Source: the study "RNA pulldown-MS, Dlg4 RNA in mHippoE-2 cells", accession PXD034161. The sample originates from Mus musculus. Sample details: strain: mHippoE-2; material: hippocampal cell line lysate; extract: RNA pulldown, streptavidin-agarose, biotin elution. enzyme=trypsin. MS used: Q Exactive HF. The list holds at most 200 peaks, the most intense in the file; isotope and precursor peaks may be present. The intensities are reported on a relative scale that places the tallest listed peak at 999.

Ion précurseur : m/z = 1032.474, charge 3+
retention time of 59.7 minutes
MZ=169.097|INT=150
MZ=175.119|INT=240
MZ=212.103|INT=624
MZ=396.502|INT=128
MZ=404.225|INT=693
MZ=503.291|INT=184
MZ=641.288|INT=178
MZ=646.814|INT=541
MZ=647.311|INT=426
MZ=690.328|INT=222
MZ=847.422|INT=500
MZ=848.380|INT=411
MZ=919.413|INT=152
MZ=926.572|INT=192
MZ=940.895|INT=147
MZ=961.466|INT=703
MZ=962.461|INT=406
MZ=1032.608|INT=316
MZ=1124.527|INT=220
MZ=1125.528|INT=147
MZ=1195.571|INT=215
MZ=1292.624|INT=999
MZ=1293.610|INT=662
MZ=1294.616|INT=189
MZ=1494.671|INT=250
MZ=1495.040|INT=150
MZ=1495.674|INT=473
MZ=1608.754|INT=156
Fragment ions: int PA 169.097, y1 175.119, int PN 212.103, y3 404.225, y4 503.291, y11++ 646.814, y11++ isotope 647.311, y12++ 690.328, y7 847.422, b8 848.380, b9 919.413, y8 961.466, y8 isotope 962.461, y9 1124.527, y9 isotope 1125.528, y10 1195.571, y11 1292.624, y13 1494.671
Rank 1: AVSTEM[Oxidation]NVAGDSPNVLDSPAYNSQEVTQR (90%)
PTMs: oxidation on M6
Chemical formula: C127H203N37O51S
Theoretical neutral mass: 3094.4149 Da
From protein: DNA polymerase eta (Polh, Q9JJN0)
Residues the ladder does not order: A1-V8, G10-L16, S23-E25, T27-Q28